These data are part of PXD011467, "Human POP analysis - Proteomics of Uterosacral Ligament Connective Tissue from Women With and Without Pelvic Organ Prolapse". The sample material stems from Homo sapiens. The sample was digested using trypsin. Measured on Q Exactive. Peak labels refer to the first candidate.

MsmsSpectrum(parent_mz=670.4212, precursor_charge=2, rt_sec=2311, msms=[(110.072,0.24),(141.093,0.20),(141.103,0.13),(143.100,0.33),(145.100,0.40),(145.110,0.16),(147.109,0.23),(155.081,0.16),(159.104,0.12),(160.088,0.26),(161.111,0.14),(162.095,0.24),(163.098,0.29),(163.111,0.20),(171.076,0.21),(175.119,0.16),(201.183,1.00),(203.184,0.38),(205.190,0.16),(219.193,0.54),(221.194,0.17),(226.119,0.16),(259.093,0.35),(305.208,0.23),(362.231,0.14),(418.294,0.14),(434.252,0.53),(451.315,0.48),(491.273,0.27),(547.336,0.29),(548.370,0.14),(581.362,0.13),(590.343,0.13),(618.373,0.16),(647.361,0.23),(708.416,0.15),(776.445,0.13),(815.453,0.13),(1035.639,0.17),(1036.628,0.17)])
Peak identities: 305.21 [cleaved tag] | 434.25 [b1] | 451.32 [y1] | 547.34 [b2] | 618.37 [b3] | 776.45 [b5]
Leading candidate: [+304.2054]-ELASALK[+304.2054]
Confidence in the match: 0.90
Monoisotopic mass: 1338.8332 Da
Precursor error: -4.0 ppm
Intensity explained: 18%
Bond coverage: 5 of 6
Observed mass: 1338.828 Da